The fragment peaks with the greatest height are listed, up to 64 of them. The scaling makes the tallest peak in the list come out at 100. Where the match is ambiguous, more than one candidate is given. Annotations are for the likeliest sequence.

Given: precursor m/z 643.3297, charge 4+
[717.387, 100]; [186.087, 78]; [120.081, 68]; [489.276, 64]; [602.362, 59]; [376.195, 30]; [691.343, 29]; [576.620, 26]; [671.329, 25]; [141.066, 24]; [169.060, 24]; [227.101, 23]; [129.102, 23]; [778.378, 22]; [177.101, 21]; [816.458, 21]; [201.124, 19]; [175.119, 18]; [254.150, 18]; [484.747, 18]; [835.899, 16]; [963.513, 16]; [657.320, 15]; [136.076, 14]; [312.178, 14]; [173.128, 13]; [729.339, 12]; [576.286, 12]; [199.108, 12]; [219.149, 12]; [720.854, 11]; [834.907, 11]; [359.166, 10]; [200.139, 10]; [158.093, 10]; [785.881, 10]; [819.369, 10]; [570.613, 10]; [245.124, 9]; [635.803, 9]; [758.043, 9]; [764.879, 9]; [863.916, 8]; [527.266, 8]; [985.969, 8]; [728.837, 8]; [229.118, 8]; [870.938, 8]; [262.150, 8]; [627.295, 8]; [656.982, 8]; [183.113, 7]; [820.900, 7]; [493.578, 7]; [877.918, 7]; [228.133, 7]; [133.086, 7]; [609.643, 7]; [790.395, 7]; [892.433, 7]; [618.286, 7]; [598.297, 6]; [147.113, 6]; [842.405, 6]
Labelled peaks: [(175.119, "y1"), (262.150, "y2"), (376.195, "y3"), (489.276, "y4"), (602.362, "y5"), (717.387, "y6"), (816.458, "y7"), (963.513, "y8"), (870.938, "y16^2+"), (758.043, "y21^3+"), (186.087, "b2"), (618.286, "b6"), (877.918, "b17^2+"), (245.124, "y2-NH3"), (359.166, "y3-NH3"), (169.060, "b2-NH3"), (158.093, "a2"), (173.128, "int(SL-CO)"), (183.113, "int(SL-H2O)"), (200.139, "int(NI-CO)"), (201.124, "int(SL)"), (228.133, "int(NI)"), (229.118, "int(ID)"), (120.081, "immonium F")]
Sequence: ANIDGFLVGGASLKPEFVDIINSR with a potassium ion in place of a proton (+37.956 Da); the site is not settled
Match confidence: 0.90
Protein match: Triosephosphate isomerase (DASC09_015520, A0AAV5QHG6); Position in protein: 227-250; Observed mass: 2569.290 Da

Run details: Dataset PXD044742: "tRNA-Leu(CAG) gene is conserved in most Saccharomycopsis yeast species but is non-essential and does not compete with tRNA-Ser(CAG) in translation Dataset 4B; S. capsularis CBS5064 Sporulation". The specimen is from Saccharomycopsis capsularis. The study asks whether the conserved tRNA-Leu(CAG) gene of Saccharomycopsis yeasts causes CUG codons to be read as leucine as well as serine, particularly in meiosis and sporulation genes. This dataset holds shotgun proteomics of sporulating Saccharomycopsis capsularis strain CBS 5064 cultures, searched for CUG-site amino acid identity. Cells scraped from sporulation plates; PreOmics iST lysis, reduction, alkylation, LysC/trypsin digestion, with or without iST fractionation; C18 nanoLC (60 or 180 min) on Q Exactive, data-dependent top-12 HCD. Sample details: strain: CBS 5064; material: cells; treatment: sporulation conditions; medium: YM agar; time: 24 days at 25 °C. Protease: trypsin. Acquired on Q Exactive with HCD.